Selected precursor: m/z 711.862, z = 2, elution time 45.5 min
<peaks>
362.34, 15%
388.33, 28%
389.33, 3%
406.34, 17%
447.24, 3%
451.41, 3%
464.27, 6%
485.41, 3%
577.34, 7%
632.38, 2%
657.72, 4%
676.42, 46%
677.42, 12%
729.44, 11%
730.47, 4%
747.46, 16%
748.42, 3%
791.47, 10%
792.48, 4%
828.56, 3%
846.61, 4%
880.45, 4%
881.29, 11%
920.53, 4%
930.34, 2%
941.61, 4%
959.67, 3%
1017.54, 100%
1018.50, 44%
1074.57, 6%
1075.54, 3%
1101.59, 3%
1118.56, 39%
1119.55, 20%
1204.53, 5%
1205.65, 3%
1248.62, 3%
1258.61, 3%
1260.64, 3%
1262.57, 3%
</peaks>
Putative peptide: (itraq8)-TPEDVIC(cam)ER
ID confidence: 0.99
Mods: an iTRAQ 8-plex tag on the N-terminus and carbamidomethylation on C7; Backbone bonds with an ion: 7 of 8; Residues the ladder does not order: C7-E8
Labelled peaks: b1 (406.34), y3-NH3 (447.24), y3 (464.27), b2-H2O (485.41), y4 (577.34), b3 (632.38), y5 (676.42), y5 13C (677.42), b4-H2O (729.44), b4 (747.46), b4 13C (748.42), y6 (791.47), y6 13C (792.48), b5-H2O (828.56), b5 (846.61), y7 (920.53), b6-H2O (941.61), b6 (959.67), y8 (1017.54), y8 13C (1018.50), b7-H2O (1101.59), b8 (1248.62)

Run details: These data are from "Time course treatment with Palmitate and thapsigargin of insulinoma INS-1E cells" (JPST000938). The sample originates from Rattus rattus. Conditions of this sample: material: INS-1E insulinoma cells; strain: INS-1E. Cleaved with trypsin. Acquisition details: instrument LTQ Orbitrap Velos, fragmentation CID. Fragments were measured at unit resolution, so match them within 0.5 m/z.